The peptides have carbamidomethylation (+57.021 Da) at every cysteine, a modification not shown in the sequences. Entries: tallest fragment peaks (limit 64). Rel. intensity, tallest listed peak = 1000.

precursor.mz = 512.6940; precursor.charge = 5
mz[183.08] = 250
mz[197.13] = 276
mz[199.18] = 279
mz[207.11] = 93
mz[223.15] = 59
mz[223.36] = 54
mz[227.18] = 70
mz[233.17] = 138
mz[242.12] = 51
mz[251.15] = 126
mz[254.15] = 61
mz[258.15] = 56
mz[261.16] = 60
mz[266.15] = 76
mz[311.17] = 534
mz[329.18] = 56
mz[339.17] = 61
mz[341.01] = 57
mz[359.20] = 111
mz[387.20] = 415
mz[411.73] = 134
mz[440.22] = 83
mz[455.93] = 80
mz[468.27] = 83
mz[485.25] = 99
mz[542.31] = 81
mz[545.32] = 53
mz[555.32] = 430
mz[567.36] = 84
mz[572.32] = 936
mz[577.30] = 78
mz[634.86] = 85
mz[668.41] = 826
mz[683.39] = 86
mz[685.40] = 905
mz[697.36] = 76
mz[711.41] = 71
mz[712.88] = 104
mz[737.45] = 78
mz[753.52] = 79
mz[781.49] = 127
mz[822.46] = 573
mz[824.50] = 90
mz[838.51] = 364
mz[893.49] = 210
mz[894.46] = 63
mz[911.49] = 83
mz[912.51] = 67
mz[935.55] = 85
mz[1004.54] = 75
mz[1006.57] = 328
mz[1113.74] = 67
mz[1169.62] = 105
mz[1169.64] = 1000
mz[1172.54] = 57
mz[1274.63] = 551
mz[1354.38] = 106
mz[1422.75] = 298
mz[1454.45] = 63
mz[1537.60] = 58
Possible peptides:
1. EAGVTTRPVLLGPVSFLHLGKPDR: probable, 90%
Chemical formula: C116H191N33O32 | Precursor error: +0.1 ppm | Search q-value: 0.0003 | Protein match: 5-methyltetrahydropteroyltriglutamate--homocysteine S-methyltransferase (BJF96_g7492, A0A2J8FR33) | Taxon: Verticillium dahliae | Measured neutral mass: 2558.434 Da | Residues the ladder does not order: E1-V9, L10-G12, S15-F16, P22-R24
Annotated peaks:
b2-H2O 183.08
int(PV) 197.13
int(LL-CO) 199.18
int(LH-CO) 223.15
int(LL) 227.18
int(LH) 251.15
int(GPV) 254.15
y4++ 258.15
int(AGVT) 329.18
b4-H2O 339.17
int(TTR) 359.20
y3 387.20
y7++ 411.73
b5-H2O 440.22
y12+++ 455.93
y8++ 468.27
int(SFLH) 485.25
y5 572.32
y11++ 634.86
y12++ 683.39
y6 685.40
b7-H2O 697.36
y7 822.46
b9-H2O 893.49
b9-NH3 894.46
b9 911.49
y8 935.55
b10-H2O 1006.57
y10 1169.64

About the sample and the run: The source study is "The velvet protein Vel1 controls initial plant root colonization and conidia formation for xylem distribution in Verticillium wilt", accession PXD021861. The sample under study is from Verticillium dahliae JR2. Sample conditions: strain: JR2; material: mycelium; medium: potato dextrose medium; time: 72 h growth; extract: GFP-Trap affinity pull-down. The peptides result from digestion with trypsin. Instrument = Q Exactive HF. Fragment peaks have been charge-reduced to 1+ wherever their charge could be determined.